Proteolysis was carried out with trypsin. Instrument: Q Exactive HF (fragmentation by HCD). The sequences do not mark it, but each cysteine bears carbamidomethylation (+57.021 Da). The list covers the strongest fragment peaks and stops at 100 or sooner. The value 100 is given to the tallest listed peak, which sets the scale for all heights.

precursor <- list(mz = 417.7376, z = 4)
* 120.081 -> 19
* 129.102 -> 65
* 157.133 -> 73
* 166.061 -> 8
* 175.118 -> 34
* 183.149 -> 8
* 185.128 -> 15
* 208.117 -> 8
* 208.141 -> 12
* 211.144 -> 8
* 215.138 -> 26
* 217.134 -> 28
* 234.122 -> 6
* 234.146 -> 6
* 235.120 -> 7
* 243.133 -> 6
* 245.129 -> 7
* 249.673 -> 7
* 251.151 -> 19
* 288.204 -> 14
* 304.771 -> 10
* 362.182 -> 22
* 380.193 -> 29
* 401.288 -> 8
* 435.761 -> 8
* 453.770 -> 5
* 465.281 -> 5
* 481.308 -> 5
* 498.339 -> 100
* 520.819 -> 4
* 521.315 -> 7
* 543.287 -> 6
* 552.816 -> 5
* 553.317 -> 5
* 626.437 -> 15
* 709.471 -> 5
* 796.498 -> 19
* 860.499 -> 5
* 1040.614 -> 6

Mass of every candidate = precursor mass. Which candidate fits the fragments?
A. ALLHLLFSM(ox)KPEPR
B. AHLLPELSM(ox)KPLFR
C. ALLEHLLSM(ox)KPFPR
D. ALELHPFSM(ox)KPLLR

Option D. The counts of b and y ions that match are 2 for A, 1 for B, 3 for C and 9 for D.

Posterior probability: 0.99
Assignments:
* 120.08 = Imm-F
* 157.13 = a(2)
* 175.12 = y(1)
* 183.15 = internal PL-CO
* 185.13 = b(2)
* 211.14 = internal PL
* 215.14 = internal LE-CO
* 217.13 = internal PF-CO
* 235.12 = internal HP
* 243.13 = internal LE
* 245.13 = internal PF
* 249.67 = y(4)^2
* 251.15 = internal LH
* 288.20 = y(2)
* 362.18 = internal ELH-H2O
* 380.19 = internal ELH
* 401.29 = y(3)
* 481.31 = y(4)-NH3
* 498.34 = y(4)
* 520.82 = y(9)-CH4SO^2
* 552.82 = y(9)^2
* 553.32 = y(9)^2 M+1
* 626.44 = y(5)
* 709.47 = y(6)-CH4SO
* 860.50 = y(7)